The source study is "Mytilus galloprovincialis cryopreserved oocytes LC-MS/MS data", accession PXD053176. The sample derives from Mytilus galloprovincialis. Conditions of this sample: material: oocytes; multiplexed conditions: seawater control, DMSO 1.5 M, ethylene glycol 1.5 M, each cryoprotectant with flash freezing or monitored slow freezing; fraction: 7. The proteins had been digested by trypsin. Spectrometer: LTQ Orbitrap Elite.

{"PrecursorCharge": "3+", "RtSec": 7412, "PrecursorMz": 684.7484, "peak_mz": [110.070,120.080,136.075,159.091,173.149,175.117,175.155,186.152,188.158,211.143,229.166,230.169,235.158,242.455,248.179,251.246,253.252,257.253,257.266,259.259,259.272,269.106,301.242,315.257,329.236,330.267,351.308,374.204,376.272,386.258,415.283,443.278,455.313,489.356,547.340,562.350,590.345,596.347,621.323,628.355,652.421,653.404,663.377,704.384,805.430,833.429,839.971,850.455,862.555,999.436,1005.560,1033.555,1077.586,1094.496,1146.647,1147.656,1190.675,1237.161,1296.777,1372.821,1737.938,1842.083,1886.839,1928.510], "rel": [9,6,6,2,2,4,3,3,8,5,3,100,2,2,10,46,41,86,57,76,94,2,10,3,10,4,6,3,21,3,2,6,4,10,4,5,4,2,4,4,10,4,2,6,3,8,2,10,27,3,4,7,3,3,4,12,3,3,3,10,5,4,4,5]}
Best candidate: [TMT6plex]-VNFNEK[TMT6plex]PLYLK[TMT6plex] (prob. 0.99)
Modified residues: a TMT 6/10/11-plex tag on the N-terminus, a TMT 6/10/11-plex tag on K6 and a TMT 6/10/11-plex tag on K11
Calculated monoisotopic mass: 2051.2388 Da
Precursor error: -7.5 ppm
Bond coverage: 9 of 10
Species: Mytilus galloprovincialis
Precursor neutral mass: 2051.223 Da
Peptide ends: one end was not made by the enzyme
Order not shown by the fragments: P7-L8
Fragment ions:
m/z 376.27: y1
m/z 489.36: y2
m/z 652.42: y3
m/z 862.56: y5
m/z 329.24: b1
m/z 443.28: b2
m/z 590.35: b3
m/z 704.38: b4
m/z 833.43: b5
m/z 1190.68: b6
m/z 301.24: a1
m/z 415.28: a2
m/z 562.35: a3
m/z 805.43: a5
m/z 120.08: imm. F
m/z 136.08: imm. Y
m/z 230.17: whole tag